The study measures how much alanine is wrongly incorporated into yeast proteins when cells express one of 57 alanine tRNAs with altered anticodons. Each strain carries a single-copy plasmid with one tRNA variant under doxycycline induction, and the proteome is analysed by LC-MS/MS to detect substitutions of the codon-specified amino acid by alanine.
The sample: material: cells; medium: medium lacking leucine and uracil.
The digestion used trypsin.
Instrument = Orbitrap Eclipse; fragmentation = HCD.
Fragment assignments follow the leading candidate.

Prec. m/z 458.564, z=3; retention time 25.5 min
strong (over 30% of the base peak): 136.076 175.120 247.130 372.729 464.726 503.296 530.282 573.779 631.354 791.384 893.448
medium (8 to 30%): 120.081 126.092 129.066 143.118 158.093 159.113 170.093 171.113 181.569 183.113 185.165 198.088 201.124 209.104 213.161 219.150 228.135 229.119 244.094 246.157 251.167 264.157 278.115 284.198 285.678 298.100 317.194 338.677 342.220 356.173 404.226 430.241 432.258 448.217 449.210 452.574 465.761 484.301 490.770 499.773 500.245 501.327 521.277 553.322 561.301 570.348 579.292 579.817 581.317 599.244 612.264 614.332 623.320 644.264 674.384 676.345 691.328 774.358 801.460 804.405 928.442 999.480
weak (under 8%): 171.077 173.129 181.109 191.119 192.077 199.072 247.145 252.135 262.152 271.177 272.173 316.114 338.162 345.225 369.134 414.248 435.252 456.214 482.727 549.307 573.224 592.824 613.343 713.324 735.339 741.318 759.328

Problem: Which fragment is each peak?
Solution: 175.120 y1, 262.152 y2, 432.258 y4, 503.296 y5, 631.354 y6, 791.384 y7, 928.442 y8, 464.726 y8(2+), 999.480 y9, 500.245 y9(2+), 573.779 y10(2+), 623.320 y11(2+), 129.066 b2, 228.135 b3, 158.093 y1-NH3, 414.248 y4-H2O, 613.343 y6-H2O, 614.332 y6-NH3, 774.358 y7-NH3, 456.214 y8-NH3(2+), 356.173 FAH internal, 369.134 AHC[Carbamidomethyl] internal, 120.081 imm. F

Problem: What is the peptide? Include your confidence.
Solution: GAVFAHC[Carbamidomethyl]QAGLSR
Est. probability: 99%